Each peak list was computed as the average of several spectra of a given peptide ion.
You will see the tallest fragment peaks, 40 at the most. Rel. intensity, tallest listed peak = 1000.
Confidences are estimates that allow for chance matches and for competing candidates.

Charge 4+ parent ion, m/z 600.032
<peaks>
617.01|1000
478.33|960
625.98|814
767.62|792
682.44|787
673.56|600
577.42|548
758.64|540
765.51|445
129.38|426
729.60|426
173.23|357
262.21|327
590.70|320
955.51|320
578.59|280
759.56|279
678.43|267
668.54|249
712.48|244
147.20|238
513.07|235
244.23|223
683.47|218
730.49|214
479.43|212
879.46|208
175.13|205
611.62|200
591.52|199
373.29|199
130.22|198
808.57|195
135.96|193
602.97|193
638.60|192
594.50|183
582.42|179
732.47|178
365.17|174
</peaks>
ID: EAEDSESHHVELLGVSTVSEDK
Est. probability: 90%
Modified residues: none; Chemical formula: C99H157N27O42; Calculated mass: 2396.0979 Da; Cleavages seen: 9 of 21; Residues whose order the peaks leave open: E1-E11, L13-G14, S19-E20
Ions assigned: 617.01 b11-H2O++ or y17-H2O+++; 478.33 y4+; 625.98 b11++; 767.62 b14++; 682.44 b12++; 673.56 b12-H2O++; 577.42 y5+; 758.64 b14-H2O++; 765.51 y7+; 173.23 a2+; 262.21 y2+; 578.59 y5+ 13C; 678.43 y6+; 147.20 y1+; 244.23 y2-H2O+; 479.43 y4+ 13C; 373.29 y3-H2O+

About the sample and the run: Organism of origin: Zea mays. Fragmentation was done with HCD. Expect fragment mass errors of up to 0.5 m/z.